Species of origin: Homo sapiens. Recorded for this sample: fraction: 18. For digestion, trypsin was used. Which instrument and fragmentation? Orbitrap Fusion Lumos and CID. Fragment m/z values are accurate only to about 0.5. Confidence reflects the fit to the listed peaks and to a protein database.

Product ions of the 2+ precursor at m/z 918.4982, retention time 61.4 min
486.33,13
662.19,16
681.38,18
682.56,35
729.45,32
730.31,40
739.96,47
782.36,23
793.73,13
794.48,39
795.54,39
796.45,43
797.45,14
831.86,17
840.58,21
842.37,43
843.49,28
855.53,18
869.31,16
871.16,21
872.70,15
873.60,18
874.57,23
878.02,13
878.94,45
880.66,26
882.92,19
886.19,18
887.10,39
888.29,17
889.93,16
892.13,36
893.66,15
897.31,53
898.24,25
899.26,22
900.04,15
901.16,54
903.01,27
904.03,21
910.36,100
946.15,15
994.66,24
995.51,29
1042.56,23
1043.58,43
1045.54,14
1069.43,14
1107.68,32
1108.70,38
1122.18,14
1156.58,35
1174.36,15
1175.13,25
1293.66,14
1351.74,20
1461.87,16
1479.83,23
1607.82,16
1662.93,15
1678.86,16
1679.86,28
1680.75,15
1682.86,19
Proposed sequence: [TMT6plex]-QQNELAELHANLAR
Probability correct: 0.99
Modifications: a TMT 6/10/11-plex tag on the N-terminus; Theoretical neutral mass: 1834.9852 Da; From protein: Nuclear mitotic apparatus protein 1 (NUMA1, Q14980)
Peak identities:
b2: 486.33
y6: 681.38
b10^2: 682.56
b4: 729.45
y13^2: 739.96
y7: 794.48
b5: 842.37
b5 M+1: 843.49
precursor-17^2: 910.36
y9: 994.66
b7: 1042.56
y10: 1107.68
y13-17: 1461.87